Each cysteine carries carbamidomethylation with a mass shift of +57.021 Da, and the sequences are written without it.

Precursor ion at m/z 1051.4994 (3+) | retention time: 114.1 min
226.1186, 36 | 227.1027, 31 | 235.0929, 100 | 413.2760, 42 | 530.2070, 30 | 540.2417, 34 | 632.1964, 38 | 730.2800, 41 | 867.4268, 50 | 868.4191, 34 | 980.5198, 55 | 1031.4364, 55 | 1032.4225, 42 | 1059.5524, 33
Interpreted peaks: 235.09 (y2), 1031.44 (y11), 413.28 (b4), 540.24 (int(PQAGAD)), 530.21 (int(PESTD))
Top candidate: VIVTPPPGLFEELPESTDAEPQAGADADASE 0.60
Observed mass: 3151.476 Da

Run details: Sample from Microbacterium sp. Proteins were digested with trypsin. The data come from Q Exactive HF.